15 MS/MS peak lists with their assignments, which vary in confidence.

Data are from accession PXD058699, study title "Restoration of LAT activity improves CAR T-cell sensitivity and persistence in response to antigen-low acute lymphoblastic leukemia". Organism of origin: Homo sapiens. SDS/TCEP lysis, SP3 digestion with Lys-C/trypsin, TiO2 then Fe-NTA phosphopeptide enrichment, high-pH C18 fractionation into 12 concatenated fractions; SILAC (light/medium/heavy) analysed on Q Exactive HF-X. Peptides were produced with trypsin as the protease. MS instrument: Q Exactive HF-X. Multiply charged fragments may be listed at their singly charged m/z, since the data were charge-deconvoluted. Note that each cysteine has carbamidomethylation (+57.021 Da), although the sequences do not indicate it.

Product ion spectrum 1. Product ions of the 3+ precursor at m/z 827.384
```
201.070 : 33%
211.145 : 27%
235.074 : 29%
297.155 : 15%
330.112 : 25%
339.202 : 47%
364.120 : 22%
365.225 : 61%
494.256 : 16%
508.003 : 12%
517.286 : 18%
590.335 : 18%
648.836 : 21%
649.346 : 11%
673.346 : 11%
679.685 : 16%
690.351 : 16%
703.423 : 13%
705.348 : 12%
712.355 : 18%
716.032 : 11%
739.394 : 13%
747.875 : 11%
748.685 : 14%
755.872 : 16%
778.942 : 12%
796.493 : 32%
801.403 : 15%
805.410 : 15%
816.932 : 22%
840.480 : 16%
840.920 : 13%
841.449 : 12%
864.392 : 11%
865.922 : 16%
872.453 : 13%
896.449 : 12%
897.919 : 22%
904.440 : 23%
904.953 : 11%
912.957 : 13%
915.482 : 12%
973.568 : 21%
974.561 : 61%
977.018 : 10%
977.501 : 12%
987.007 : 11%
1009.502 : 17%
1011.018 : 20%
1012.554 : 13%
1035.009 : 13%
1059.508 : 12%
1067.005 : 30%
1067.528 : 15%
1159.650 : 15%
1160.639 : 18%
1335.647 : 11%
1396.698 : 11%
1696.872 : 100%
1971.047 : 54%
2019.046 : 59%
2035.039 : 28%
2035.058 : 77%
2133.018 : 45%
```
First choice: MSEPLQSVVDHM(ox)ATHLGVS(ph)PSR(+6)
Reliability: secure, 99%
Close rivals: none
Assigned peaks: 201.070 b2-H2O; 330.112 b3-H2O; 339.202 int. PLQ; 365.225 y3; 590.335 y6-H3PO4; 648.836 y12-H3PO4++; 703.423 y7-H3PO4; 755.872 y14-H3PO4++; 801.403 y7; 805.410 y15-H3PO4++; 840.480 y8-H3PO4; 865.922 y16-CH4SO++; 897.919 y16++; 912.957 y17-H3PO4++; 1009.502 y18-H2O++; 1012.554 y10-H3PO4; 1067.005 y19++; 1696.872 y16-H3PO4; 2035.058 y19-H3PO4; 2133.018 y19

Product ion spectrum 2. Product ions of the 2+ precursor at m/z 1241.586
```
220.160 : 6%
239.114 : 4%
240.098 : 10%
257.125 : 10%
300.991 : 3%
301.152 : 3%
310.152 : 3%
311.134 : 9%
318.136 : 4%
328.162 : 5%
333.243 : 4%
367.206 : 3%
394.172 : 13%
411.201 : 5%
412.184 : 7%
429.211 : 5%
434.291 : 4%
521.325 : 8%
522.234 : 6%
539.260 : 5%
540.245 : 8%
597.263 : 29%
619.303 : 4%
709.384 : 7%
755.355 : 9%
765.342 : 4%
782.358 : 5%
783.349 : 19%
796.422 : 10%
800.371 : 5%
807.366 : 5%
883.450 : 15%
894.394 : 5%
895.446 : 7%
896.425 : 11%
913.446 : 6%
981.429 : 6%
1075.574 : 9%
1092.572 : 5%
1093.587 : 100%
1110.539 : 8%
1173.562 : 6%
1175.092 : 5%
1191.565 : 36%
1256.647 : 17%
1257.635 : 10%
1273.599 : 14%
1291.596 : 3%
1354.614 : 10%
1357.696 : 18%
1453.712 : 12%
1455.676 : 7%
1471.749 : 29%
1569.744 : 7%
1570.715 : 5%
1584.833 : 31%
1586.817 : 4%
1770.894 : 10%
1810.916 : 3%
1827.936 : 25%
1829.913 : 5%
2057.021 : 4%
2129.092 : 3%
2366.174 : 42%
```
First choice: QQATQGWINTYPLSSGMSTIS(ph)K(+4)
Reliability: secure, 99%
Close rivals: none
Assigned peaks: 220.160 y2-H3PO4; 239.114 b2-H2O; 240.098 b2-NH3; 257.125 b2; 301.152 int. QAT; 310.152 b3-H2O; 311.134 b3-NH3; 318.136 y2; 328.162 b3; 333.243 y3-H3PO4; 411.201 b4-H2O; 412.184 b4-NH3; 429.211 b4; 434.291 y4-H3PO4; 521.325 y5-H3PO4; 539.260 b5-H2O; 540.245 b5-NH3; 597.263 b6-NH3; 619.303 y5; 709.384 y7-H3PO4; 782.358 b7-H2O; 783.349 b7-NH3; 796.422 y8-H3PO4; 800.371 b7; 807.366 y7; 883.450 y9-H3PO4; 894.394 y8; 895.446 b8-H2O; 896.425 b8-NH3; 913.446 b8; 981.429 y9; 1093.587 y11-H3PO4; 1110.539 b10-H2O; 1173.562 y11-H2O; 1191.565 y11; 1256.647 y12-H3PO4; 1273.599 b11-H2O; 1291.596 b11; 1354.614 y12; 1357.696 y13-H3PO4; 1455.676 y13; 1471.749 y14-H3PO4; 1584.833 y15-H3PO4; 1770.894 y16-H3PO4; 1827.936 y17-H3PO4; 2057.021 y19-H3PO4

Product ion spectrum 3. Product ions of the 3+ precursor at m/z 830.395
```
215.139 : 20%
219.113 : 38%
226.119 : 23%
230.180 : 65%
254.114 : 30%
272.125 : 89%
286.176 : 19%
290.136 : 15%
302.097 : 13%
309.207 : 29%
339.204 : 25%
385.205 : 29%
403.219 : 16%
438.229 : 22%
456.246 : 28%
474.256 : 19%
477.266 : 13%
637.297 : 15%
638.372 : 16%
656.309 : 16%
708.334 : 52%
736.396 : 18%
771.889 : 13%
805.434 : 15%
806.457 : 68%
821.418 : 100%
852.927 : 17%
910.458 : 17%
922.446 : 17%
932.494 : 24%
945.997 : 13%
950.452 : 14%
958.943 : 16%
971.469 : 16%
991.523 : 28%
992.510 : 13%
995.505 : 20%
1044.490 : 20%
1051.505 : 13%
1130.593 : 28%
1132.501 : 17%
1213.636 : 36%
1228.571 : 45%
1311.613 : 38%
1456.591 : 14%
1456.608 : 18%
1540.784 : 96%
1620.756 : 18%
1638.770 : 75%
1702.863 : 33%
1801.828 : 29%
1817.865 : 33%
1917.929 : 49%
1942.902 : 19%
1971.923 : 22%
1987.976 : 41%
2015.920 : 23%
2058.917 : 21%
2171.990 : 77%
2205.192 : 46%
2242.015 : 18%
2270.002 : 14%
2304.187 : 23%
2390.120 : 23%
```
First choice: STTLAVDYPK(+4)T(ph)PTGS(ph)PATEVSAK(+4)
Reliability: probable, 95%
Close rivals: none
Assigned peaks: 215.139 int. TL; 230.180 int. PK(+4); 272.125 b3-H2O; 286.176 int. TLA; 290.136 b3; 309.207 y3; 385.205 b4-H2O; 403.219 b4; 456.246 b5-H2O; 474.256 b5; 638.372 y6; 656.309 y13-H3PO4++; 806.457 y8; 932.494 y10-H3PO4; 958.943 y17++; 1130.593 y12-H3PO4; 1228.571 y12; 1311.613 y13-H3PO4; 1540.784 y15-H3PO4; 1620.756 y15-H2O; 1638.770 y15; 1801.828 y16; 1917.929 y18-H3PO4; 2015.920 y18; 2304.187 y22-H3PO4

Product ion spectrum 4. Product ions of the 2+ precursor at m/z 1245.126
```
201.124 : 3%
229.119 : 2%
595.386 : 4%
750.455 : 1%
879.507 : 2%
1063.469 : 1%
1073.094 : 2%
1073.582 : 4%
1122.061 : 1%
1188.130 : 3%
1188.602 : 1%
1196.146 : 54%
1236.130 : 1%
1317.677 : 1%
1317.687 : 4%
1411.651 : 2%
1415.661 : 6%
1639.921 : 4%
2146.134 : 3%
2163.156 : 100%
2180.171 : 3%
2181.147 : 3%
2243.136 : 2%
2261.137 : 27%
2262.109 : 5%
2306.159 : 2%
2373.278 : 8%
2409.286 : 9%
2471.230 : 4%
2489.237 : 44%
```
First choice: LDPAQS(ph)ASR(+6)ENLLEEQGSIALR(+6)
Reliability: outside chance, 30%
Close rivals: LDPAQSAS(ph)R(+6)ENLLEEQGSIALR(+6) [outside chance, 30%]; other [uncertain, 40%]
Positional isomers that this scan does not fully resolve.
Assigned peaks, taking the likeliest candidate: 201.124 a2; 229.119 b2; 750.455 y7; 879.507 y8; 1122.061 y20-H2O++; 1188.602 y21++; 1196.146 precursor-H3PO4++; 1236.130 precursor-H2O++; 1639.921 y14; 2163.156 y20-H3PO4; 2243.136 y20-H2O; 2261.137 y20

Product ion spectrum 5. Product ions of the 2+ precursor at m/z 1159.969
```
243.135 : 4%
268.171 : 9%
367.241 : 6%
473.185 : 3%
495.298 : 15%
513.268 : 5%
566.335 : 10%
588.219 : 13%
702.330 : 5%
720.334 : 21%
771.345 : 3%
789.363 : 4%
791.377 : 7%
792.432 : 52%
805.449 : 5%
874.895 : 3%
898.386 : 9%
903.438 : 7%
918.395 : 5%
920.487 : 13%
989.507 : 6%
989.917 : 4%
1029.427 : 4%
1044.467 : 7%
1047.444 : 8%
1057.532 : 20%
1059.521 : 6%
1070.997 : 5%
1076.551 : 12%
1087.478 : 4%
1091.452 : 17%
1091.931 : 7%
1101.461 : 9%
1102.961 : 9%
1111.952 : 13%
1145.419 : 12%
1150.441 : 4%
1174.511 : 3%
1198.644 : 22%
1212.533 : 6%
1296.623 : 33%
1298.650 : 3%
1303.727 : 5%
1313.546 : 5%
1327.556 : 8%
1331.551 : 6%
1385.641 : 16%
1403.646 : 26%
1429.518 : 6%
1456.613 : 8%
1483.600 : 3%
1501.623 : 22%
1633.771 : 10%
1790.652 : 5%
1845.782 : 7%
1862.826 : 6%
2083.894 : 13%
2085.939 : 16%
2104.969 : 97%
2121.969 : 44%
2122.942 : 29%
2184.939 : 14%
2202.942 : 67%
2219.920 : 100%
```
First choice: LEDDDK(+4)S(ph)EESS(ph)QPEAGAVSR(+6)
Reliability: probable, 95%
Close rivals: none
Assigned peaks: 243.135 b2; 268.171 y2; 367.241 y3; 473.185 b4; 495.298 y5; 566.335 y6; 588.219 b5; 702.330 b6-H2O; 720.334 b6; 789.363 b7-H3PO4; 792.432 y8; 874.895 y16-H3PO4++; 918.395 b8-H3PO4; 920.487 y9; 989.507 y10-H3PO4; 989.917 y18-H3PO4++; 1047.444 b9-H3PO4; 1076.551 y11-H3PO4; 1087.478 y10; 1145.419 b9; 1174.511 y11; 1429.518 b12-H3PO4; 1501.623 y14-H3PO4

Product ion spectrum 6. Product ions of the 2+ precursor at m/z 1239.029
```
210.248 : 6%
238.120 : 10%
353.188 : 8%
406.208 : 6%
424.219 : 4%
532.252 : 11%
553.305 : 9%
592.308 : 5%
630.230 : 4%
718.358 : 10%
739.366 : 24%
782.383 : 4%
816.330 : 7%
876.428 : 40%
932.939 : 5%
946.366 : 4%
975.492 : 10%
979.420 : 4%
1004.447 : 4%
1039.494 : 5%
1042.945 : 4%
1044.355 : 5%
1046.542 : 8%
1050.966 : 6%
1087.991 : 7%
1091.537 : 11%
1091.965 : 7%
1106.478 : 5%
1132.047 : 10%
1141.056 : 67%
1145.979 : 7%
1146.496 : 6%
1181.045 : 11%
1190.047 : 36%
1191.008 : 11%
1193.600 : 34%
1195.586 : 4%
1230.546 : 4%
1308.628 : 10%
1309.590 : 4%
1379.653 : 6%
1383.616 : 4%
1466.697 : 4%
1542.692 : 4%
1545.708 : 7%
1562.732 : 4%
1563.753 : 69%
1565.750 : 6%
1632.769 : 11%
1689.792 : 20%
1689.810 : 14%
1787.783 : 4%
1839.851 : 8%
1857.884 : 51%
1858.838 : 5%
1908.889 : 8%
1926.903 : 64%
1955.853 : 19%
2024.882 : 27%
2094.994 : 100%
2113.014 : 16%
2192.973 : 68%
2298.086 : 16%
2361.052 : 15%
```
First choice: VSPAS(ph)PAGS(ph)PSADFAVHGESLGDR(+6)
Reliability: probable, 95%
Close rivals: VS(ph)PASPAGS(ph)PSADFAVHGESLGDR(+6) [outside chance, 5%]
Positional isomers that this scan does not fully resolve.
Assigned peaks, taking the likeliest candidate: 353.188 y3; 424.219 b5-H3PO4; 553.305 y5; 592.308 b7-H3PO4; 739.366 y7; 782.383 y15++; 816.330 b9-H3PO4; 876.428 y8; 975.492 y9; 1046.542 y10; 1145.979 y22++; 1190.047 precursor-H3PO4++; 1193.600 y11; 1308.628 y12; 1379.653 y13; 1466.697 y14; 1563.753 y15; 1632.769 y16-H3PO4; 1689.792 y17-H3PO4; 1787.783 y17; 1857.884 y19-H3PO4; 1955.853 y19; 2024.882 y20-H3PO4; 2192.973 y22-H3PO4

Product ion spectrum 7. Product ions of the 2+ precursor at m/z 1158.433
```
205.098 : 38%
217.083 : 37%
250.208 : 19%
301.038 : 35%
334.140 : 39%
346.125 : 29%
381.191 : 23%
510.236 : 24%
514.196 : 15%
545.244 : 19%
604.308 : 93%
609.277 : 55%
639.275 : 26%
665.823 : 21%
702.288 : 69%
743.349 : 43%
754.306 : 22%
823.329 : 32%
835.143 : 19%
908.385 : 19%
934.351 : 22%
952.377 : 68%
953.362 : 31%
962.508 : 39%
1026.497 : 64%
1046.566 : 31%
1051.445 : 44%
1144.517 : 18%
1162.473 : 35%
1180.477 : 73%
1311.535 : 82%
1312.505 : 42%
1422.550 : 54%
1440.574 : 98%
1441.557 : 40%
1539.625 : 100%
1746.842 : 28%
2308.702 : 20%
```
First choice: FGESEEVEMEVES(ph)DEEDDK(+4)
Reliability: probable, 90%
Close rivals: none
Assigned peaks: 205.098 b2; 217.083 int. ES; 334.140 b3; 346.125 int. ESE; 381.191 y3; 510.236 y4; 639.275 y5; 754.306 y6; 823.329 y7-H3PO4; 952.377 y8-H3PO4; 1051.445 y9-H3PO4; 1180.477 y10-H3PO4; 1311.535 y11-H3PO4; 1440.574 y12-H3PO4; 1539.625 y13-H3PO4

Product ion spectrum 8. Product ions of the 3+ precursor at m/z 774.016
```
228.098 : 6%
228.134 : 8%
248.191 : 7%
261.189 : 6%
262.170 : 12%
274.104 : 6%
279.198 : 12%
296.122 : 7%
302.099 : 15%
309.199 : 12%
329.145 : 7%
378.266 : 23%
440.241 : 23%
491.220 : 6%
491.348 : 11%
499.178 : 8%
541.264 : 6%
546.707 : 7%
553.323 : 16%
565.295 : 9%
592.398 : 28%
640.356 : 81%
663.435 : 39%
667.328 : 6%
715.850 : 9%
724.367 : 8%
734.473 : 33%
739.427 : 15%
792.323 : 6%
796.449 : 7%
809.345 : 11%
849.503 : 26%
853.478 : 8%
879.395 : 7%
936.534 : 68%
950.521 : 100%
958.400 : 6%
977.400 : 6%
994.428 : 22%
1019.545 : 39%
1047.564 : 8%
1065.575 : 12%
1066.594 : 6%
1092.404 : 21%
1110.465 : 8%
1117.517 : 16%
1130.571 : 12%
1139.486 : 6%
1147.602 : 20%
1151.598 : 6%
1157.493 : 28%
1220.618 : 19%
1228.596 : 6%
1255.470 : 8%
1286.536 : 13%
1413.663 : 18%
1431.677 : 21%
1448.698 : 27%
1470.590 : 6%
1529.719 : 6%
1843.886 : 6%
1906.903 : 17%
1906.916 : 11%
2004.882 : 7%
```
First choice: TGS(ph)TSSK(+4)EDDYESDAATIVQK(+4)
Reliability: outside chance, 35%
Close rivals: TGSTSS(ph)K(+4)EDDYESDAATIVQK(+4) [outside chance, 20%]; TGSTS(ph)SK(+4)EDDYESDAATIVQK(+4) [outside chance, 15%]; T(ph)GSTSSK(+4)EDDYESDAATIVQK(+4) [outside chance, 15%]
Positional isomers that this scan does not fully resolve.
Assigned peaks, taking the likeliest candidate: 228.098 b3-H3PO4; 261.189 y2-H2O; 262.170 y2-NH3; 274.104 int. SDA; 279.198 y2; 329.145 b4-H3PO4; 378.266 y3; 491.348 y4; 546.707 b10++; 592.398 y5; 663.435 y6; 734.473 y7; 849.503 y8; 879.395 b9-H3PO4; 936.534 y9; 994.428 b10-H3PO4; 1047.564 y10-H2O; 1065.575 y10; 1092.404 b10; 1157.493 b11-H3PO4; 1255.470 b11; 1286.536 b12-H3PO4

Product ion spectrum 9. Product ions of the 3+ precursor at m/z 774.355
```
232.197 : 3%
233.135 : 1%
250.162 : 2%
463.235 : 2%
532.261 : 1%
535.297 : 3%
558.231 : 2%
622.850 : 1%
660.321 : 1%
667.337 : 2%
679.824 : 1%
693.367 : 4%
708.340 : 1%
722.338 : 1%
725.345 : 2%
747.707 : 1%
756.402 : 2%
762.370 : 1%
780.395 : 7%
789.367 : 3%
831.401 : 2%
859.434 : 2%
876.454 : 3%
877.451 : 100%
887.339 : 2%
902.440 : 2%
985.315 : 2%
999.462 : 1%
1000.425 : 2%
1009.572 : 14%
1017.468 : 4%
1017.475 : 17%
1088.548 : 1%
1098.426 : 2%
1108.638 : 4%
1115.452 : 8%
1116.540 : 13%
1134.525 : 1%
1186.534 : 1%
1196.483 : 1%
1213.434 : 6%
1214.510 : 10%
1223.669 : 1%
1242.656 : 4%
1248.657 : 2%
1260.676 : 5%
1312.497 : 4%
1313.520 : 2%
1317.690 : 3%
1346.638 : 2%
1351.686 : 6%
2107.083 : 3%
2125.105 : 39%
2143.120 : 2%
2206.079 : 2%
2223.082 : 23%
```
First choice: SR(+6)S(ph)GSS(ph)QELDVK(+4)PSASPQER(+6)
Reliability: uncertain, 45%
Close rivals: SR(+6)SGS(ph)S(ph)QELDVK(+4)PSASPQER(+6) [uncertain, 45%]
Positional isomers that this scan does not fully resolve.
Assigned peaks, taking the likeliest candidate: 232.197 int. VK(+4); 233.135 b2-NH3; 250.162 b2; 463.235 b5-H3PO4; 535.297 y4; 558.231 b10-H3PO4++; 693.367 y6; 780.395 y7; 859.434 y8-H2O; 877.451 y8; 887.339 b8-H3PO4; 985.315 b8; 1000.425 b9-H3PO4; 1009.572 y9; 1108.638 y10; 1115.452 b10-H3PO4; 1213.434 b10; 1214.510 b11-H3PO4; 1223.669 y11; 1312.497 b11; 1346.638 b12-H3PO4

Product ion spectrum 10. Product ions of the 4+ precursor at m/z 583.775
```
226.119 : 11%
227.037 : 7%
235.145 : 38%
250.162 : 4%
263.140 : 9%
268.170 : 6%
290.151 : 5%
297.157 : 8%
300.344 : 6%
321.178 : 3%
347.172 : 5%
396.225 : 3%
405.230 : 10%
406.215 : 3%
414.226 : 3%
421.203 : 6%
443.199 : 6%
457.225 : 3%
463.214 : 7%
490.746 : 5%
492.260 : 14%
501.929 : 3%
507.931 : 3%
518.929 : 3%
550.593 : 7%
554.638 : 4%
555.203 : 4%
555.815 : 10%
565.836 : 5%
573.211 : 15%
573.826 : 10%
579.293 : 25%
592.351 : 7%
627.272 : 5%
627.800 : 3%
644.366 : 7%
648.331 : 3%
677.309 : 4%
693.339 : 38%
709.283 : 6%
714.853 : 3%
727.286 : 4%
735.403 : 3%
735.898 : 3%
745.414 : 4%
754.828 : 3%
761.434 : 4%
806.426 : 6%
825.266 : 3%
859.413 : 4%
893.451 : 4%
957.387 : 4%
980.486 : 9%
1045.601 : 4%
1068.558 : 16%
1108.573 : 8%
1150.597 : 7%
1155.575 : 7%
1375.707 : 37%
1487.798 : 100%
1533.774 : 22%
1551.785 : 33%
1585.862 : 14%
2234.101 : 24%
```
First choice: SR(+6)S(ph)SS(ph)PGK(+4)PQAVSSLNSSHSR(+6)
Reliability: uncertain, 40%
Close rivals: SR(+6)SS(ph)S(ph)PGK(+4)PQAVSSLNSSHSR(+6) [uncertain, 40%]; S(ph)R(+6)SSS(ph)PGK(+4)PQAVSSLNSSHSR(+6) [outside chance, 15%]
Positional isomers that this scan does not fully resolve.
Assigned peaks, taking the likeliest candidate: 250.162 b2; 268.170 y2; 290.151 y5++; 297.157 int. PQA; 347.172 y6++; 396.225 int. PQAV; 405.230 y3; 406.215 b4-H3PO4; 490.746 y9++; 492.260 y4; 554.638 y16+++; 573.211 b5-H3PO4; 579.293 y5; 627.272 b11++; 693.339 y6; 714.853 b14-H3PO4++; 727.286 b7-H3PO4; 745.414 y14-H2O++; 754.828 b14-H2O++; 806.426 y7; 825.266 b7; 859.413 b8-H3PO4; 893.451 y8; 957.387 b8; 980.486 y9; 1150.597 y11; 1155.575 b11-H3PO4; 1375.707 y13

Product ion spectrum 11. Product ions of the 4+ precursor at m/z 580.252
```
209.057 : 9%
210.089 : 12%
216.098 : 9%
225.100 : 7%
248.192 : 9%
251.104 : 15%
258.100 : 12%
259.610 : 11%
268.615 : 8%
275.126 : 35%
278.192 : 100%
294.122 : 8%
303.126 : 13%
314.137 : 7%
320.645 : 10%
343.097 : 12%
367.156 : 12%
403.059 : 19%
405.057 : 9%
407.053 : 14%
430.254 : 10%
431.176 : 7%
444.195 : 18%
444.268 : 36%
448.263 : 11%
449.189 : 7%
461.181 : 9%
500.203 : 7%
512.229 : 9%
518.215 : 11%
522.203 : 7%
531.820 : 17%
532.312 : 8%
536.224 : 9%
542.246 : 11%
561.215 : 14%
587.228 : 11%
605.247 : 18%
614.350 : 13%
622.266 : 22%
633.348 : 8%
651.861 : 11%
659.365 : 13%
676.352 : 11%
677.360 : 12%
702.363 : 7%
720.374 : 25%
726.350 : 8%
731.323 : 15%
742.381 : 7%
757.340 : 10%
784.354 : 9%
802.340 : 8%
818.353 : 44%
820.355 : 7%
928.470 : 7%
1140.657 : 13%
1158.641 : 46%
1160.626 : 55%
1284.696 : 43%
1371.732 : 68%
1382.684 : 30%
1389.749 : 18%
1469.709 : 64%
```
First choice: HHSSSS(ph)QSGSSIQR(+6)HSPS(ph)PR(+6)
Reliability: probable, 85%
Close rivals: HHSSS(ph)SQSGSSIQR(+6)HSPS(ph)PR(+6) [outside chance, 10%]
Positional isomers that this scan does not fully resolve.
Assigned peaks, taking the likeliest candidate: 216.098 int. QS; 225.100 b4++; 259.610 b5-H2O++; 268.615 b5++; 275.126 b2; 278.192 y2; 303.126 b6-H3PO4++; 367.156 b7-H3PO4++; 431.176 b4-H2O; 444.268 y4-H3PO4; 449.189 b4; 536.224 b5; 542.246 y4; 605.247 b6-H3PO4; 651.861 y12-H3PO4++; 928.470 y7; 1382.684 y12-H2O; 1389.749 y13-H3PO4; 1469.709 y13-H2O

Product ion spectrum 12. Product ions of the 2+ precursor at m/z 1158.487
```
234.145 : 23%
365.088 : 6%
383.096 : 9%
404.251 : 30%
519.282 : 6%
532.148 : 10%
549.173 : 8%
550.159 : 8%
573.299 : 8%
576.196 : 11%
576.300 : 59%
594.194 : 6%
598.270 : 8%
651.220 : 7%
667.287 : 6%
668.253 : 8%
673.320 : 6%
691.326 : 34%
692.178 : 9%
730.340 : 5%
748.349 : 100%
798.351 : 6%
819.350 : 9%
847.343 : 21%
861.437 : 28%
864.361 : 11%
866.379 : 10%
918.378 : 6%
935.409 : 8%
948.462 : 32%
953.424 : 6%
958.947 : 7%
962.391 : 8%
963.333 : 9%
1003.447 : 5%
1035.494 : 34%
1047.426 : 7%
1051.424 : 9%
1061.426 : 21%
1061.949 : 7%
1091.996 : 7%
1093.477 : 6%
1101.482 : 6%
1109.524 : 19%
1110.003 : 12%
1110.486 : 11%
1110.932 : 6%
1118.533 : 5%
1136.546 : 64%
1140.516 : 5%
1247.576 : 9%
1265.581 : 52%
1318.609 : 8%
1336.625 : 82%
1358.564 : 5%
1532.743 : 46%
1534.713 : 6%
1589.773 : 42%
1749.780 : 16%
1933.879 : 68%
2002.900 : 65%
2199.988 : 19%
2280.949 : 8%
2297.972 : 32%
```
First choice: QSSPSCGPVAET(ph)SSIGN(deam)GDGISK
Reliability: favoured, 75%
Close rivals: other [outside chance, 25%]
Assigned peaks: 234.145 y2; 404.251 y4; 519.282 y5; 576.300 y6; 598.270 int. PSCGPV; 673.320 y7-H2O; 691.326 y7; 730.340 y8-H2O; 748.349 y8; 798.351 y16-NH3++; 861.437 y9; 948.462 y10; 953.424 b10-H2O; 1035.494 y11; 1118.533 y12-H3PO4; 1247.576 y13-H3PO4; 1318.609 y14-H3PO4; 2002.900 y21-H3PO4

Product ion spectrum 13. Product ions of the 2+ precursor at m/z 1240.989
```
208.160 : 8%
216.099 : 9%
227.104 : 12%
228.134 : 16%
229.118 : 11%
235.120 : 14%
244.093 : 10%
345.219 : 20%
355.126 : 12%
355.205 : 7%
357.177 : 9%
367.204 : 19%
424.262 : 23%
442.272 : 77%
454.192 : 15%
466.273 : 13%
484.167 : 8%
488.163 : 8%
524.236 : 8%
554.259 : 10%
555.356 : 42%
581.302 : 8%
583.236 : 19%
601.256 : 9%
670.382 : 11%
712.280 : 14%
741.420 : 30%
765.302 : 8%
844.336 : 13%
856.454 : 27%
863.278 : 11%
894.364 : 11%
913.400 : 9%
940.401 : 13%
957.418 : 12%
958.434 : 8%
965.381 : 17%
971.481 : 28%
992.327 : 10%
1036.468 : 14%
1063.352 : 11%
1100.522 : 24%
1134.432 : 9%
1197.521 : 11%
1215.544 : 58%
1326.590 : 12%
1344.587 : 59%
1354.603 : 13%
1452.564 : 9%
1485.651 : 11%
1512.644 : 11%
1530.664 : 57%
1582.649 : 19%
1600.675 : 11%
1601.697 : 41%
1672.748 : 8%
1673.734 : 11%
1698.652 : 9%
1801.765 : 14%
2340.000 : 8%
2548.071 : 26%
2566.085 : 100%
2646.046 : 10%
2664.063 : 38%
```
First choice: S(ph)QSSSLLDMGNM(ox)SAS(ph)DLDVADR(+6)
Reliability: outside chance, 30%
Close rivals: S(ph)QSSSLLDMGNM(ox)S(ph)ASDLDVADR(+6) [outside chance, 15%]; SQS(ph)SSLLDMGNM(ox)SAS(ph)DLDVADR(+6) [outside chance, 15%]; SQSS(ph)SLLDMGNM(ox)SAS(ph)DLDVADR(+6) [outside chance, 10%]; other [outside chance, 30%]
Positional isomers that this scan does not fully resolve.
Assigned peaks, taking the likeliest candidate: 367.204 y3; 466.273 y4; 581.302 y5; 1354.603 y13-H3PO4; 1485.651 y14-H3PO4; 1600.675 y15-H3PO4; 1698.652 y15

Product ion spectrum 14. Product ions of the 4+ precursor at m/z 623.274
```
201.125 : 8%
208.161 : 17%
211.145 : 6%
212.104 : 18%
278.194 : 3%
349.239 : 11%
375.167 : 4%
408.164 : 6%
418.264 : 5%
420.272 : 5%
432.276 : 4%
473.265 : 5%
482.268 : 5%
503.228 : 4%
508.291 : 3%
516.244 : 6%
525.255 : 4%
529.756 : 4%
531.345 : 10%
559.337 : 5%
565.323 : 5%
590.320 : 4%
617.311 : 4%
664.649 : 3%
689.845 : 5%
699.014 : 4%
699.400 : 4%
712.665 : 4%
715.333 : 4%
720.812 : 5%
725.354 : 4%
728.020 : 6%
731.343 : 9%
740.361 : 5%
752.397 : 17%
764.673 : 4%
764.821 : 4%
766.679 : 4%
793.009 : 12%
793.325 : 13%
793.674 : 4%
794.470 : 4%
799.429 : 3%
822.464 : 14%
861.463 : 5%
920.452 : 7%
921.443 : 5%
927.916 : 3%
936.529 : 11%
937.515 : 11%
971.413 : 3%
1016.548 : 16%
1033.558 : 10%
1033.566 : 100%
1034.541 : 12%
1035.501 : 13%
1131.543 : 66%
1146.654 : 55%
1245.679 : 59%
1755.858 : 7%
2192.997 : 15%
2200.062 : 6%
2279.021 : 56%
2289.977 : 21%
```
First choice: LSGGSHS(ph)YGGES(ph)PR(+6)LSPCSSIGK(+4)
Reliability: outside chance, 15%
Close rivals: LSGGS(ph)HSYGGES(ph)PR(+6)LSPCSSIGK(+4) [outside chance, 15%]; LSGGSHS(ph)YGGESPR(+6)LS(ph)PCSSIGK(+4) [outside chance, 15%]; LSGGS(ph)HSYGGESPR(+6)LS(ph)PCSSIGK(+4) [outside chance, 10%]; other [uncertain, 45%]
Positional isomers that this scan does not fully resolve.
Assigned peaks, taking the likeliest candidate: 201.125 b2; 208.161 y2; 689.845 y12++; 720.812 b14-H3PO4++; 752.397 y7; 793.009 y22+++; 2279.021 y22-H3PO4; 2289.977 y21

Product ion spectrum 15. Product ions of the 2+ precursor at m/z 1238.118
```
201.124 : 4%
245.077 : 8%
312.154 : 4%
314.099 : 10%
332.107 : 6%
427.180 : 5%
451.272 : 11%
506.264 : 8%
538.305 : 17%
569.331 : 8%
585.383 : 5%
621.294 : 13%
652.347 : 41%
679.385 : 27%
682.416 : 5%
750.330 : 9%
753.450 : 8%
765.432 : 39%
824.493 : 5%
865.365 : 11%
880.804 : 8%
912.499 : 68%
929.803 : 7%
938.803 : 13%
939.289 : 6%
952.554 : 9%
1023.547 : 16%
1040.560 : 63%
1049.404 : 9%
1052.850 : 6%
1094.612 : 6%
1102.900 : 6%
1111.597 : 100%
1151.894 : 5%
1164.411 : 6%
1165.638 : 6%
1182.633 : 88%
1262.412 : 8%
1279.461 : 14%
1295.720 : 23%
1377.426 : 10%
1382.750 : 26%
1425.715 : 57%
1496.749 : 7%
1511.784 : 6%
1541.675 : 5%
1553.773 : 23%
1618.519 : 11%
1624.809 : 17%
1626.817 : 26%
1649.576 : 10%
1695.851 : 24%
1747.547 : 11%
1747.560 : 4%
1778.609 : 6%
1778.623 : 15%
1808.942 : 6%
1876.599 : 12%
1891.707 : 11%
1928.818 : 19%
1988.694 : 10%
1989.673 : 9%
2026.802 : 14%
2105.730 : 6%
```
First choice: LSVSS(ph)LLAAGAPMSSSASVPNLSSR(+6)
Reliability: uncertain, 55%
Close rivals: LSVS(ph)SLLAAGAPMSSSASVPNLSSR(+6) [outside chance, 30%]; other [outside chance, 15%]
Positional isomers that this scan does not fully resolve.
Assigned peaks, taking the likeliest candidate: 201.124 b2; 569.331 b6-H3PO4; 679.385 y6; 682.416 b7-H3PO4; 753.450 b8-H3PO4; 824.493 b9-H3PO4; 952.554 b11-H3PO4; 1023.547 y10; 1425.715 y14; 1496.749 y15; 1553.773 y16; 1624.809 y17; 1695.851 y18; 1808.942 y19